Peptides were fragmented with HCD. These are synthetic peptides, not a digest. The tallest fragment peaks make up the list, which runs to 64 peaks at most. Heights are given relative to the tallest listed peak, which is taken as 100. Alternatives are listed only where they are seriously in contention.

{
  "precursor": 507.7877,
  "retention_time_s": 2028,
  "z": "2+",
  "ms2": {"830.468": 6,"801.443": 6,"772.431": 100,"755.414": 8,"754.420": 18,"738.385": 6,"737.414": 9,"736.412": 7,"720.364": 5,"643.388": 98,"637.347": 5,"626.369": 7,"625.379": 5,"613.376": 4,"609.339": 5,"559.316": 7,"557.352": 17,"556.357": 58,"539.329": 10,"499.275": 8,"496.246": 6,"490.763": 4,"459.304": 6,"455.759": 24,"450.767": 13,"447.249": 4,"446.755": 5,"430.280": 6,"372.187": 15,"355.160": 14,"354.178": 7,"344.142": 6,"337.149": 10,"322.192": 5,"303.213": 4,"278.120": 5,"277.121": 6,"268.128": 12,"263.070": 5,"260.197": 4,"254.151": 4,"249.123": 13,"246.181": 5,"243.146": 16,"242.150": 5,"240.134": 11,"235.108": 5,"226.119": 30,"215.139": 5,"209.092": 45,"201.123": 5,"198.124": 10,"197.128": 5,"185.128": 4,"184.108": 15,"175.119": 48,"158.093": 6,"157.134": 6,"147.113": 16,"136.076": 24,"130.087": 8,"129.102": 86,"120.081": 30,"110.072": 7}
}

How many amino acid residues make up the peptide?
9 amino acid residues.

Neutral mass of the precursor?
By the relation M = (m/z − 1.00728) × 2, M is 1013.561 Da.

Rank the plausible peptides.
NKESPGVKR (0.99)

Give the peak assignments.
y1-NH3 at 158.093, y1 at 175.119, b2-NH3 at 226.119, b2 at 243.146, internal PGV at 254.151, y2 at 303.213, b3-H2O at 354.178, b3-NH3 at 355.160, b3 at 372.187, y8++ at 450.767, y4 at 459.304, prec-NH3++ at 499.275, y5-NH3 at 539.329, y5 at 556.357, y6-H2O at 625.379, y6 at 643.388, y7-H2O at 754.420, y7 at 772.431

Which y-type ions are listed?
y1, y2, y4, y5, y6, y7 and y8.